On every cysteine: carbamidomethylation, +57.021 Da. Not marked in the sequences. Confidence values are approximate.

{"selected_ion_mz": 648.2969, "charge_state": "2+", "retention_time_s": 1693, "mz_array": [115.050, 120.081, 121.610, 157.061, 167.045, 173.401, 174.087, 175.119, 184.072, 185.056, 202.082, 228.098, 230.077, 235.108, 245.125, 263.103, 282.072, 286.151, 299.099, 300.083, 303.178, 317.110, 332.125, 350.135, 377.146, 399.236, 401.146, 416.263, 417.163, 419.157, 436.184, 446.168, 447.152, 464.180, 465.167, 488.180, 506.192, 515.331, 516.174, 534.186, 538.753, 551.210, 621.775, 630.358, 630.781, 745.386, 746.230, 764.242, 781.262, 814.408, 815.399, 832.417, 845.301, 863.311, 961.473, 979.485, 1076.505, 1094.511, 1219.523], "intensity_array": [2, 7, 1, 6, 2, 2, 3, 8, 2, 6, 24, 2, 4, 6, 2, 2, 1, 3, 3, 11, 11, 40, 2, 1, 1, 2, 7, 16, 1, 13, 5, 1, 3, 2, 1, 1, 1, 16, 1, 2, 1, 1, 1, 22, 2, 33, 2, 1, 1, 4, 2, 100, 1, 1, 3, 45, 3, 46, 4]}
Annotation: 832.417 (y(7)), 1094.511 (y(9)), 979.485 (y(8)), 317.110 (b(3)), 745.386 (y(6)), 202.082 (b(2)), 630.358 (y(5)), 416.263 (y(3)), 515.331 (y(4)), 300.083 (b(3)-NH3), 303.178 (y(2)), 175.119 (y(1)), 120.081 (immonium F), 235.108 (FS internal), 185.056 (b(2)-NH3), 436.184 (a(4)), 814.408 (y(7)-H2O), 230.077 (ND internal), 447.152 (b(4)-NH3), 174.087 (a(2)), 299.099 (b(3)-H2O), 1076.505 (y(9)-H2O), 286.151 (y(2)-NH3), 961.473 (y(8)-H2O), 464.180 (b(4)), 263.103 (DF internal), 399.236 (y(3)-NH3), 534.186 (b(5)-NH3), 184.072 (b(2)-H2O), 332.125 (DFS-H2O internal), 377.146 (NDF internal), 350.135 (DFS internal), 863.311 (b(8)-NH3), 538.753 (y(9)-H2O++), 551.210 (b(5)), 764.242 (b(7)-NH3), 781.262 (b(7)), 446.168 (b(4)-H2O), 417.163 (SDDV internal)
Interpretation: SNDFSDDVIQR
ID confidence: very strong
Modified residues: none
Intensity explained: 89%
Source protein: Cell wall synthesis protein Wag31 (divIVA, A0A0D8FTM7)
Taxon: Ferrimicrobium acidiphilum
Observed mass: 1294.579 Da
Order taken from the database: S1-N2

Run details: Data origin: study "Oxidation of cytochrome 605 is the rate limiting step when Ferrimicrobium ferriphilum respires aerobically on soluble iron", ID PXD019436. The origin of the sample is Ferrimicrobium acidiphilum DSM 19497. Enzymatic digestion was performed using trypsin. Instrument used: Orbitrap Fusion. Fragmentation used: HCD.